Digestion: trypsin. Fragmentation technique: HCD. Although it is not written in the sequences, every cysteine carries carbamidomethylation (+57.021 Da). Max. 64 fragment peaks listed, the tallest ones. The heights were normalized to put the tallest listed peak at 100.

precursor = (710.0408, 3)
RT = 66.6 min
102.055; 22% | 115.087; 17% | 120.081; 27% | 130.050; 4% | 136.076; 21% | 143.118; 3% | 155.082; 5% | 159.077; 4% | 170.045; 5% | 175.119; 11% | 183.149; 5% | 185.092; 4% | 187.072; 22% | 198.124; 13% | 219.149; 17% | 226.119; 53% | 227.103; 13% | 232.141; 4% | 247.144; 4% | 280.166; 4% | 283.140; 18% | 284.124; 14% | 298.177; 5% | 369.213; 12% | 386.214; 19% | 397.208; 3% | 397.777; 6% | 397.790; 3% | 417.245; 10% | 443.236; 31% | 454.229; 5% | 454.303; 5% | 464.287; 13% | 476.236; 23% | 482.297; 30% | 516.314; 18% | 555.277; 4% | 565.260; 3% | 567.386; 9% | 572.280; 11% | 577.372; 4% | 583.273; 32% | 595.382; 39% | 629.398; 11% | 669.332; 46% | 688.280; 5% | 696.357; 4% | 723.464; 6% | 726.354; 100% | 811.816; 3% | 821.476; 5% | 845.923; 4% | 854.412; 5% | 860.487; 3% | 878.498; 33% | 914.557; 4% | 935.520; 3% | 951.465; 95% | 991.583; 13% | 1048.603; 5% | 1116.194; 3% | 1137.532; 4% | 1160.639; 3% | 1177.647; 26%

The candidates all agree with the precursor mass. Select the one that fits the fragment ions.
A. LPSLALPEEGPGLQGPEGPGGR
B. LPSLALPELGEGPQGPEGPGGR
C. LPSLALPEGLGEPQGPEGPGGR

Answer: C
Match counts for b and y ions: 12 for A, 17 for B and 19 for C.

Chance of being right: 98%
Explained peaks: 102.055 is Imm-E; 155.082 is int GP; 159.077 is int EG-CO; 175.119 is y1; 183.149 is a2; 185.092 is int PS; 187.072 is int EG; 198.124 is int PQ-CO; 226.119 is int PQ; 227.103 is int PE; 232.141 is y2; 280.166 is b3-H2O; 283.140 is int PQG; 284.124 is int PEG; 298.177 is b3; 369.213 is int PSLA; 386.214 is y4; 397.208 is int LPEG; 443.236 is y5; 454.229 is int PEGLG; 454.303 is a5; 464.287 is b5-H2O; 476.236 is y10²⁺; 482.297 is b5; 567.386 is a6; 572.280 is y6; 577.372 is b6-H2O; 583.273 is int PEGLGE; 595.382 is b6; 669.332 is y7; 726.354 is y8; 821.476 is b8; 854.412 is y9; 860.487 is b9-H2O; 878.498 is b9; 951.465 is y10; 991.583 is b10; 1048.603 is b11; 1137.532 is y12; 1177.647 is b12